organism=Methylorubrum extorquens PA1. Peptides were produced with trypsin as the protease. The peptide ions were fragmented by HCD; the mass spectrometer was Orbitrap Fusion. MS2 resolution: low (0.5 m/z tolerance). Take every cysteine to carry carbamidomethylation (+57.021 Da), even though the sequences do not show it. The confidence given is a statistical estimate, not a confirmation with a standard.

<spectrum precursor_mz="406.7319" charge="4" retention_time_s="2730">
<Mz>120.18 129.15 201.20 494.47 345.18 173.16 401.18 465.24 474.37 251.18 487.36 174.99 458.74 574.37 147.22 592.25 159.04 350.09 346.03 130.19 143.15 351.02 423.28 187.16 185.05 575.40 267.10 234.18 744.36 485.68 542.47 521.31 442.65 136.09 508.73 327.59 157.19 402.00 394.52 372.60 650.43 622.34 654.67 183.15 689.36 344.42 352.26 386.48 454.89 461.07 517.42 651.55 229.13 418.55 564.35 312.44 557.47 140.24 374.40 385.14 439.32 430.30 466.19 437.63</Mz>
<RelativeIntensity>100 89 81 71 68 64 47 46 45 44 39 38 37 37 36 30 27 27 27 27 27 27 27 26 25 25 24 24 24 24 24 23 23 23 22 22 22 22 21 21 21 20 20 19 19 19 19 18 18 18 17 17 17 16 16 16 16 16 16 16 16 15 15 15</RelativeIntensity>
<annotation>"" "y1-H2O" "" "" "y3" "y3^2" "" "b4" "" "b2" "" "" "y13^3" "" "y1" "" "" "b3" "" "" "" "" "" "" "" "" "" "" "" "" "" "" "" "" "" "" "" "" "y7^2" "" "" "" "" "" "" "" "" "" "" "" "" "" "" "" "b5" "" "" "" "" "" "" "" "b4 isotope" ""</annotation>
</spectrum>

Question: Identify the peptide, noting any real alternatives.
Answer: IHVDVDASSINKVVK
Est. probability: 99%

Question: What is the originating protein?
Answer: Acetolactate synthase (ilvI, A0A2N9AI85), residues 307 to 321; number of other genes with the same peptide: 2.

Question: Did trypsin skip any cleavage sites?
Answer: Missed cleavage count: 1; located after K12.

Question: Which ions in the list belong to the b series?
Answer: b2, b3, b4 and b5.